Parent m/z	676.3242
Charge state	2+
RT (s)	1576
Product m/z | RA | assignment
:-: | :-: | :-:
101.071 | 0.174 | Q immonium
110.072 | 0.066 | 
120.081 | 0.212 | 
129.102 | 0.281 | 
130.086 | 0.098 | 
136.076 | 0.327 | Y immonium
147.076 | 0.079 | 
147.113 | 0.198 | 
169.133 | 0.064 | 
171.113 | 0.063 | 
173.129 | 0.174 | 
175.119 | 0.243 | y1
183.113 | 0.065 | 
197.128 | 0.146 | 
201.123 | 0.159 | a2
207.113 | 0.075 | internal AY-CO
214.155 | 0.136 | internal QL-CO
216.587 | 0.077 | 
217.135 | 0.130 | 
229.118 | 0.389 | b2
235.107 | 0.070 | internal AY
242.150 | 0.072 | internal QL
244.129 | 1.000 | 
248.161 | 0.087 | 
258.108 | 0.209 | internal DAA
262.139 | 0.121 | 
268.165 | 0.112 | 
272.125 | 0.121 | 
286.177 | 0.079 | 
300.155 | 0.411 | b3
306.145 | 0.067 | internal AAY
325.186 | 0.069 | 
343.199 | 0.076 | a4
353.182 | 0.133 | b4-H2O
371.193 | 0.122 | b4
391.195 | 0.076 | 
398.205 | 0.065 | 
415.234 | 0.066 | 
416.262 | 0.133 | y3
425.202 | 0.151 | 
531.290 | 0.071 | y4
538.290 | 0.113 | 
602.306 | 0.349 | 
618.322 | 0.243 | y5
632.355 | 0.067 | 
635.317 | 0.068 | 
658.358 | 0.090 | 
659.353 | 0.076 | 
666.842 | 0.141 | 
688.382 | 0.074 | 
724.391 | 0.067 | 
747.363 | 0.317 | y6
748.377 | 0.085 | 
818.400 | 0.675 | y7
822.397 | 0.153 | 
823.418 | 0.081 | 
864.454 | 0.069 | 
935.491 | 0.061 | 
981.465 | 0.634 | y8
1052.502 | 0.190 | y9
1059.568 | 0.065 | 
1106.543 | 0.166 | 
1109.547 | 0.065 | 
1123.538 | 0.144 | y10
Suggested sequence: LDAAYAESDQLR
Confidence in the match: 90%
Mods: none; Molecular formula: C57H90N16O22; Error: -5.7 ppm; Matched intensity: 48%; Backbone bonds with an ion: 9 of 11; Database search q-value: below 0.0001; Protein match: Radial spokehead-like protein (QR46_2406, A0A132NU50); Measured neutral mass: 1350.634 Da

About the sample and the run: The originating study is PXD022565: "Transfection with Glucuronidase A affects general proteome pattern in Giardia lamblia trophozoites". Species of origin: Giardia duodenalis assemblage B. Trophozoite pellets lysed in 8 M urea, reduced, alkylated, acetone precipitated, trypsin digested; 500 ng injected in triplicate on EASY-nLC 1000 C18 60 min gradient, Q Exactive HF, top-15 data-dependent acquisition. Sample conditions: strain: WBC6; material: trophozoites; genotype: wild type (untransfected); medium: modified TYI-S-33. The protein sample was treated with trypsin for digestion. Acquisition: HCD on Q Exactive HF.